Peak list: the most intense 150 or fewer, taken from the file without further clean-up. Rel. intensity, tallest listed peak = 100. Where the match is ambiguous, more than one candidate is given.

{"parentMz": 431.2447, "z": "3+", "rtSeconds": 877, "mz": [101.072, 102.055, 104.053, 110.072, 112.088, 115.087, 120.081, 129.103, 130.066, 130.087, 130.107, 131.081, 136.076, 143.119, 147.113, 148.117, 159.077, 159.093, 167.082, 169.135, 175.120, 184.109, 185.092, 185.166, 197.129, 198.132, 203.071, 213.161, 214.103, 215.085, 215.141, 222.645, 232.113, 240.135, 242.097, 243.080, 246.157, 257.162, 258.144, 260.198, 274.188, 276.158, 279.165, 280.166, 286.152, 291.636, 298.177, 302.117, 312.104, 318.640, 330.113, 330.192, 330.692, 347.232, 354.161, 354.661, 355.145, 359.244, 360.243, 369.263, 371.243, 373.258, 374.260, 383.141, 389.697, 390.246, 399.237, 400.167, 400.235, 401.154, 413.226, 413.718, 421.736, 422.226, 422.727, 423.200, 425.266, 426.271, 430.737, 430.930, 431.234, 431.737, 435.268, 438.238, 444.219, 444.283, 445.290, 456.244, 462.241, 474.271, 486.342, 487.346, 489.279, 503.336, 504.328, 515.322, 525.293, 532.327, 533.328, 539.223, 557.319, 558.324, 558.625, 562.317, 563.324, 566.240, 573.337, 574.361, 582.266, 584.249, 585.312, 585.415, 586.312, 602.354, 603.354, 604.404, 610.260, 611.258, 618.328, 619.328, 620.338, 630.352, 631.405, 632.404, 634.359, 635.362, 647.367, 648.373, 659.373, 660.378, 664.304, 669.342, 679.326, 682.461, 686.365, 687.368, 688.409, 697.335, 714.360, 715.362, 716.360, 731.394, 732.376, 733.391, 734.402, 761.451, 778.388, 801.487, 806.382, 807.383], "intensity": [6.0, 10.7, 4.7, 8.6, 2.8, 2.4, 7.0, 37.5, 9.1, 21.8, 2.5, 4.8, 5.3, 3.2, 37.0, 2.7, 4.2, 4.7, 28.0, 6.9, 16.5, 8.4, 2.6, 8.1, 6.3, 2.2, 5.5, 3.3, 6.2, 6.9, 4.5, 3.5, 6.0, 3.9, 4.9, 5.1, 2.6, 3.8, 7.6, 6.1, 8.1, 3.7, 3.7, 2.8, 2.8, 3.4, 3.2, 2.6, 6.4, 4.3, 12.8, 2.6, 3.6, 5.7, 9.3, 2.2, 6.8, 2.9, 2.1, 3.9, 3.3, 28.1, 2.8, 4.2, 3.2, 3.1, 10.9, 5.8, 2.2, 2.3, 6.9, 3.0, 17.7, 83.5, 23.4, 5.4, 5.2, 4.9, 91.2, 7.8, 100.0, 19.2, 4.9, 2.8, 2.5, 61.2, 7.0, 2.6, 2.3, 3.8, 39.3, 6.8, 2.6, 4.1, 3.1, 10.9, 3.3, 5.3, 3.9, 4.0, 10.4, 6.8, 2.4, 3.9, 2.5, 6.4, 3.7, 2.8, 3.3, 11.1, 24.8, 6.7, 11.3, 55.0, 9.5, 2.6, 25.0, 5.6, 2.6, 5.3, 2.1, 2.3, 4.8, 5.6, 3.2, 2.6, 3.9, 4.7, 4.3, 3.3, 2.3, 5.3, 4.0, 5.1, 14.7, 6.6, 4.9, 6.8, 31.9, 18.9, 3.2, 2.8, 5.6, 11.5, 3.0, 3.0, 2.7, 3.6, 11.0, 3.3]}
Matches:
1. SEQHGAPVIVVR (almost certain, 99%)
Calculated monoisotopic mass: 1290.7044 Da | Error: +6.1 ppm | Matched intensity: 15% | Cleavages seen: 7 of 11 | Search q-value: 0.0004 | Protein: DRTGG domain-containing protein (DVU_3031, Q726S5) | Position in protein: 299-310 | Observed mass: 1290.712 Da | Residues whose order the peaks leave open: S1-G5
Annotation: 101.072 is Imm-Q | 102.055 is Imm-E | 110.072 is Imm-H | 112.088 is Imm-R-17 | 175.120 is y1 | 257.162 is y2-17 | 274.188 is y2 | 354.161 is b7^2+ | 354.661 is b7^2+ iso1 | 373.258 is y3 | 374.260 is y3 iso1 | 486.342 is y4 | 487.346 is y4 iso1 | 539.223 is b5 | 582.266 is a6 | 585.415 is y5 | 610.260 is b6 | 611.258 is b6 iso1 | 682.461 is y6 | 778.388 is a8 | 806.382 is b8 | 807.383 is b8 iso1
Probable second peptide in the scan: HGIDPAKVDAIR (3+, m/z 431.24): 359.244 is y3 | 423.200 is b4 | 474.271 is y4 | 573.337 is y5

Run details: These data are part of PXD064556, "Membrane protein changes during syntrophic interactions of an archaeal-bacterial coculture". Species listed for the study: Nitratidesulfovibrio vulgaris str. Hildenborough and Methanococcus maripaludis S2. Enzymatic digestion was performed using trypsin. Instrument = Orbitrap Exploris 480; fragmentation = HCD.